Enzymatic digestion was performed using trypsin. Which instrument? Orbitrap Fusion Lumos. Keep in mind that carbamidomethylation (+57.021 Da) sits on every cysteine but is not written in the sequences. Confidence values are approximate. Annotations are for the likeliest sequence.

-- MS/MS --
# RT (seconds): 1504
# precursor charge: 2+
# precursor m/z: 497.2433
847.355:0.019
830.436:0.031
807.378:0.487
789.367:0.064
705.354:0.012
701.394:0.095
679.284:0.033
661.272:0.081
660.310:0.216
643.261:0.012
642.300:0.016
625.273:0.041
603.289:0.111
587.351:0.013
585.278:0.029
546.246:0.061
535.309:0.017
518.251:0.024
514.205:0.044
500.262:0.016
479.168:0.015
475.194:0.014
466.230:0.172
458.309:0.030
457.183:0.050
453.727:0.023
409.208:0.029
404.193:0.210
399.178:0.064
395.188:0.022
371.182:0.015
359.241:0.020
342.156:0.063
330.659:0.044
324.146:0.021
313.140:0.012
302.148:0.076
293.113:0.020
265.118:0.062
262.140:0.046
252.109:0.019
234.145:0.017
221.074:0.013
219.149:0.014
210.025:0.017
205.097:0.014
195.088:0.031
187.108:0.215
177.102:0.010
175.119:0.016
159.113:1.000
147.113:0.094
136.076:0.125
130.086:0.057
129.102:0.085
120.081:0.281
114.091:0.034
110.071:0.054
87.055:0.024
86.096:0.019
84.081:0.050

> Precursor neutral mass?
Neutral mass: 992.472 Da; formula: (m/z − 1.00728) × 2.

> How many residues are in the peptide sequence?
Its length is 9 residues.

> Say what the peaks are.
147.113 y1
262.140 y2
409.208 y3
466.230 y4
603.289 y5
302.148 y5^2
660.310 y6
330.659 y6^2
807.378 y7
404.193 y7^2
453.727 y8^2
187.108 b2
585.278 b6
129.102 y1-18
130.086 y1-17
642.300 y6-18
789.367 y7-18
395.188 y7-18^2
159.113 a2
177.102 int. FG-28
195.088 int. GH
205.097 int. FG
252.109 int. GHG
342.156 int. FGH
399.178 int. FGHG
457.183 int. HGFD
84.081 K-17 immonium
110.071 H immonium
120.081 F immonium

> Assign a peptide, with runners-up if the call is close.
1) SVFGHGFDK (confident, 99%)

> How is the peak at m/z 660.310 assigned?
m/z 660.310 = y6; the last 6 residues (GHGFDK), charge 1+.